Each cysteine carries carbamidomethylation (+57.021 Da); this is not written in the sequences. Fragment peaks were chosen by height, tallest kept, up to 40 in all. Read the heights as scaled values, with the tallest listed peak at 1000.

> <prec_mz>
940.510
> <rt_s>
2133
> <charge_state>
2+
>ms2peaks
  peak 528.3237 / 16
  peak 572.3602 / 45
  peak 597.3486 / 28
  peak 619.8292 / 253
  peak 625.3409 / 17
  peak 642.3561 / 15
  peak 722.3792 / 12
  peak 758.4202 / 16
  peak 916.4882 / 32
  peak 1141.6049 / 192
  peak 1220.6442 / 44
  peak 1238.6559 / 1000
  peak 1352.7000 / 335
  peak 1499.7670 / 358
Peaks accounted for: b_5 = 528.3237 | y_5 = 572.3602 | y_12++ = 619.8292 | b_6-NH3 = 625.3409 | b_6 = 642.3561 | y_7 = 758.4202 | y_9 = 916.4882 | y_11 = 1141.6049 | y_12-H2O = 1220.6442 | y_12 = 1238.6559 | y_13 = 1352.7000 | y_14 = 1499.7670
Putative peptide: GPIIFNPPQSAADVAQVR
Estimated confidence: 90%
Modifications: none
Calculated monoisotopic mass: 1878.9952 Da
Backbone bonds with an ion: 7 of 17
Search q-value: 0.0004

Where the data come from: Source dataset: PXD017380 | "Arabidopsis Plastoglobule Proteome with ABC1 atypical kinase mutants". Taxonomy: Arabidopsis thaliana. Experimental condition: strain: Col-0; time: 2.5 weeks growth; medium: soil, 16 hour photoperiod. The proteins had been digested by trypsin. Instrument for these spectra: Q Exactive.